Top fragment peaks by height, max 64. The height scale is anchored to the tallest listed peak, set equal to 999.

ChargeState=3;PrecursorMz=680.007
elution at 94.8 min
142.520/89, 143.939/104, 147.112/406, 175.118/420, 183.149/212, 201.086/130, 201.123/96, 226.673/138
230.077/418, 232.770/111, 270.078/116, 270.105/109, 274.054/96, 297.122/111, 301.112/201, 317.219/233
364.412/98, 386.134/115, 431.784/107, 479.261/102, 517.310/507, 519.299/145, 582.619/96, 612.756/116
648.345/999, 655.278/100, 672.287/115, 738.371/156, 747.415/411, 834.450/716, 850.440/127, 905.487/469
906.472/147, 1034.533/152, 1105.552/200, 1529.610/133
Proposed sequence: NDATAQAFLAEASVMTQLR as its M+1 isotope (90%)
Mods: none
Monoisotopic mass: 2035.9997 Da
Matched intensity: 60%
Backbone bonds with an ion: 11 of 18
Organism: Homo sapiens
Order not fixed by the main ion series: N1-D2, T4-A7, F8-L9, T16-L18
Fragment matches: 175.118 = y1, 201.086 = internal AE, 230.077 = b2, 301.112 = b3, 517.310 = y4, 648.345 = y5, 655.278 = b7-NH3, 672.287 = b7, 747.415 = y6, 834.450 = y7, 905.487 = y8, 1034.533 = y9, 1105.552 = y10

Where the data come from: The biological material was derived from Homo sapiens. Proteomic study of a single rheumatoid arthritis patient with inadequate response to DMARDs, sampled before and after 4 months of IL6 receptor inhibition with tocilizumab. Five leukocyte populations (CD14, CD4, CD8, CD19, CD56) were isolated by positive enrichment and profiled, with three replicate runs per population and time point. Recorded for this sample: clinical group: rheumatoid arthritis; material: CD8+ T cells; treatment: tocilizumab; time: 4 months; method: LC-MS/MS Q Exactive. Protease used: trypsin. Acquired with HCD fragmentation.